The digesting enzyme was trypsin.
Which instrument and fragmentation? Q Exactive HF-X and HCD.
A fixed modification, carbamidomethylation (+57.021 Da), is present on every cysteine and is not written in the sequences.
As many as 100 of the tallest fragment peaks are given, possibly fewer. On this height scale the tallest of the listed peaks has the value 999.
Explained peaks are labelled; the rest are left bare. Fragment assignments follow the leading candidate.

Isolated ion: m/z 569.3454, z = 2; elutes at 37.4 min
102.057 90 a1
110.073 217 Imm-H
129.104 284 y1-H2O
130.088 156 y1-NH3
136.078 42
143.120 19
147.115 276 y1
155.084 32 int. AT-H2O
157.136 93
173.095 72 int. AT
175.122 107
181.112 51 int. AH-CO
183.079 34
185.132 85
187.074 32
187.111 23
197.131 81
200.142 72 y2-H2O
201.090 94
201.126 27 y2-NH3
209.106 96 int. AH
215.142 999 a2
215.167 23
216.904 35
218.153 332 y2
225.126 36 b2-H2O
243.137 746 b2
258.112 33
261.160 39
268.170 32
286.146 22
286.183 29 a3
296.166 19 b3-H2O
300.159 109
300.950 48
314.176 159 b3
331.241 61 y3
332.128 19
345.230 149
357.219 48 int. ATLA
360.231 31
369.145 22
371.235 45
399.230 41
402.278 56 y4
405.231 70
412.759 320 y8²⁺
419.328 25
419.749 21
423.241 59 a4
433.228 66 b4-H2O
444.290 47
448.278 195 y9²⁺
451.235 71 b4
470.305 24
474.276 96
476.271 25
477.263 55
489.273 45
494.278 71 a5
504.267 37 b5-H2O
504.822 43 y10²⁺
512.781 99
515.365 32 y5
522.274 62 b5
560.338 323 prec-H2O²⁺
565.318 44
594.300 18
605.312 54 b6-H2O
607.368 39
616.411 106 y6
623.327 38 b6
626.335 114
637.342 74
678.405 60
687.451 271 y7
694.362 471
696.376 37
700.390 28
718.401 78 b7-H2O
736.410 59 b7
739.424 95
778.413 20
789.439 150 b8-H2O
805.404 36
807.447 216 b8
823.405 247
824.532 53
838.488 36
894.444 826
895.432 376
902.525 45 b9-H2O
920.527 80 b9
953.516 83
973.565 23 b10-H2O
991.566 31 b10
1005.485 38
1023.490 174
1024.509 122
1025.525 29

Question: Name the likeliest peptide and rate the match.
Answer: ELAHATLAIAK
Certainty: 0.99
Further peaks fit a co-eluting peptide: IADVIHEVGGK/2 at m/z 569.33, with b2 (185.132); y3 (261.160); b3 (300.159); y4 (360.231); b4 (399.230); y5 (489.273); y6 (626.335); y7 (739.424); y8 (838.488); y9 (953.516)